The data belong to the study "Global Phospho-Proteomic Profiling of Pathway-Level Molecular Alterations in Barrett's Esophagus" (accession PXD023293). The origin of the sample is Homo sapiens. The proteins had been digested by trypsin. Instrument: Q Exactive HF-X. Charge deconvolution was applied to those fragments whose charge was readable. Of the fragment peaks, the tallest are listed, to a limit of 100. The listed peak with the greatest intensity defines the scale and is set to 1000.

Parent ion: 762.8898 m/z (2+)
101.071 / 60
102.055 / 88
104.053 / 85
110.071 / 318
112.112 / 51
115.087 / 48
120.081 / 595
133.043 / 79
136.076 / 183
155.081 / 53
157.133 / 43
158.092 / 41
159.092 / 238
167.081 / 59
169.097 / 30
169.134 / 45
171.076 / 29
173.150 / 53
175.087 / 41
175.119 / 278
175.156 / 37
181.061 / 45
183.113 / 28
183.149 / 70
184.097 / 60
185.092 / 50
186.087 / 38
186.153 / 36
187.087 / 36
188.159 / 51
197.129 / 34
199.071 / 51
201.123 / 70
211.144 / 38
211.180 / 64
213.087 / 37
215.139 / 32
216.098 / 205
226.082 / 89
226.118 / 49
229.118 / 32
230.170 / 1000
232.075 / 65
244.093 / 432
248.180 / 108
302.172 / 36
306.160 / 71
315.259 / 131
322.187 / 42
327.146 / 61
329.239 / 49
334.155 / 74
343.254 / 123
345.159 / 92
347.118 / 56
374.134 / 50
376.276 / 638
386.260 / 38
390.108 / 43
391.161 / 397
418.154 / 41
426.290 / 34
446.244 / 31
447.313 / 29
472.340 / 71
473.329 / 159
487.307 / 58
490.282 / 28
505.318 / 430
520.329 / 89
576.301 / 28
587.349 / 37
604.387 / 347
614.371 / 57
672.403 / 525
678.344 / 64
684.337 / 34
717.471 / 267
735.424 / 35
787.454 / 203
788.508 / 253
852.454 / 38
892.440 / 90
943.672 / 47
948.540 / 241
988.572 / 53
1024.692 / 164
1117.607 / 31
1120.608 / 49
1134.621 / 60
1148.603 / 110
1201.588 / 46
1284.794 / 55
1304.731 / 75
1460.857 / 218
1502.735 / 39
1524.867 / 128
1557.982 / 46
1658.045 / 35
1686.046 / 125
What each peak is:
  102.055 immonium E
  120.081 immonium F
  133.043 immonium C(cam)
  159.092 immonium W
  216.098 a2
  226.082 b2-H2O
  230.170 whole tag
  244.093 b2
  345.159 int. C[Carbamidomethyl]AL
  374.134 b3-NH3
  376.276 y1
  391.161 b3
  418.154 int. WC[Carbamidomethyl]A
  487.307 y2-H2O
  505.318 y2
  604.387 y3
  717.471 y4
  788.508 y5
  948.540 y6
  1134.621 y7
Rank 1: NEFWC[Carbamidomethyl]ALVEK[TMT6plex] (almost certain)
Formula: C67[13C]4H106N15[15N]O19S
Monoisotopic mass: 1523.7645 Da
Bonds covered: 8 of 9
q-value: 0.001
Measured neutral mass: 1523.765 Da